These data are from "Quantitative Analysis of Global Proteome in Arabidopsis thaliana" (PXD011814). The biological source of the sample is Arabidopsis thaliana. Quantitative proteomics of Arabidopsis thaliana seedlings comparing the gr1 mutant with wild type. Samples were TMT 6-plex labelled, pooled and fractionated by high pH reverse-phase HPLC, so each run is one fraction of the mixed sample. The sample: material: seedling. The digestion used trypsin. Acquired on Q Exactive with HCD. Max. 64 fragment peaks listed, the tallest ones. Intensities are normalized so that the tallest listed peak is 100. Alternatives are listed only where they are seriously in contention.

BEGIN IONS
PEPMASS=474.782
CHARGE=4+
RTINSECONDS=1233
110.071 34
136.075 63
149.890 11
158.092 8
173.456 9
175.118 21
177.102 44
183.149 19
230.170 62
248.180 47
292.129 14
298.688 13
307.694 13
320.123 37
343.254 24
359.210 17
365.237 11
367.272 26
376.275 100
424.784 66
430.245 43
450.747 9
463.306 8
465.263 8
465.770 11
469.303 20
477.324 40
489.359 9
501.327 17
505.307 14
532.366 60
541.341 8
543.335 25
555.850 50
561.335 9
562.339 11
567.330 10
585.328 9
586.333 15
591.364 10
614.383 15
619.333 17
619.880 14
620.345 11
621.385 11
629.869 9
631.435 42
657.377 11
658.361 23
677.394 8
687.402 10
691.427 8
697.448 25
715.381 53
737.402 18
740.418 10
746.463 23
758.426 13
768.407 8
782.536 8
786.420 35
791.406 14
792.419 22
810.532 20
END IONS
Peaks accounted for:
m/z 376.275: y1
m/z 424.784: y3²⁺
m/z 136.075: immonium Y
m/z 230.170: intact tag
m/z 715.381: b5
m/z 555.850: y5²⁺
m/z 430.245: b2
m/z 786.420: b6
m/z 367.272: y2²⁺
m/z 543.335: b3
m/z 658.361: b4
m/z 359.210: b1
m/z 619.880: y7²⁺
m/z 292.129: GAY internal
m/z 758.426: a6
m/z 591.364: y6²⁺
m/z 768.407: b6-H2O
m/z 677.394: y8²⁺
Best hit: (+229.16)-EAIDGAYVDK(+229.16)K(+229.16) - confident
Bond coverage: 9 of 10; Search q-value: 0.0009; Organism: Arabidopsis thaliana; Observed mass: 1895.099 Da; Stretches of unproven order: Y7-V8